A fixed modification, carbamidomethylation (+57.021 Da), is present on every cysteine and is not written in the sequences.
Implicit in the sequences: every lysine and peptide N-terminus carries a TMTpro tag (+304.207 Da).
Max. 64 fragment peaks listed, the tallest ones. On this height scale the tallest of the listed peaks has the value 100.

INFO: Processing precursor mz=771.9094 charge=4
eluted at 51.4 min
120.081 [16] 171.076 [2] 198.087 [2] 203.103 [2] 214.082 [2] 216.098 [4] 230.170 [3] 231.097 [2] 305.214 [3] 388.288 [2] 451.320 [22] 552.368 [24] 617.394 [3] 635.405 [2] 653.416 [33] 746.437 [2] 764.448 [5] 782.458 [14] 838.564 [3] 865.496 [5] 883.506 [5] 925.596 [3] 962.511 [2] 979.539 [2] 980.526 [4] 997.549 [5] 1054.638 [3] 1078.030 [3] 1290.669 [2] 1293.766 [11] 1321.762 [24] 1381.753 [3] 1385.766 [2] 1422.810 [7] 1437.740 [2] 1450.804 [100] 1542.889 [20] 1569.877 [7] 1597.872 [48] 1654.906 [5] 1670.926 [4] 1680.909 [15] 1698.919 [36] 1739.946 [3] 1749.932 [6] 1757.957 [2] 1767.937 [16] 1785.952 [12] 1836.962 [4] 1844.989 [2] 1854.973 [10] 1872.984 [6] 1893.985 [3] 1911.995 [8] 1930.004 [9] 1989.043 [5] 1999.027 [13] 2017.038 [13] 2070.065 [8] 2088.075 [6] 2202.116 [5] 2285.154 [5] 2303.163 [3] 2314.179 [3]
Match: TKSEN(-nh3)GLEFTSSGSANTETTK [70%]; else none of these [30%]
Annotation:
120.081 → imm. F
198.087 → int NT-H2O
203.103 → int TT
216.098 → int NT
231.097 → int TE
305.214 → cleaved tag
451.320 → y1
552.368 → y2
635.405 → y3-H2O
653.416 → y3
764.448 → y4-H2O
782.458 → y4
838.564 → b2
865.496 → y5-H2O
883.506 → y5
925.596 → b3
979.539 → y6-H2O
980.526 → y6-NH3
997.549 → y6
1054.638 → b4
1293.766 → a7
1321.762 → b7
1422.810 → a8
1450.804 → b8
1569.877 → a9
1597.872 → b9
1670.926 → a10
1680.909 → b10-H2O
1698.919 → b10
1757.957 → a11
1767.937 → b11-H2O
1785.952 → b11
1844.989 → a12
1854.973 → b12-H2O
1872.984 → b12
1911.995 → b13-H2O
1930.004 → b13
1989.043 → a14
1999.027 → b14-H2O
2017.038 → b14
2070.065 → b15-H2O
2088.075 → b15
2202.116 → b16
2285.154 → b17-H2O
2303.163 → b17

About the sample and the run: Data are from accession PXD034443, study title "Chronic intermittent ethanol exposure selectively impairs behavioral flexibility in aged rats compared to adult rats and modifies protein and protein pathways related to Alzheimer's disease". Sample source (organism): Rattus norvegicus. Sample details: material: hippocampus; time: aged (70 weeks old at start); tmt mix: ethanol gavage and water gavage rats; fraction: 3. Protease: trypsin. Acquisition instrument: Q Exactive HF.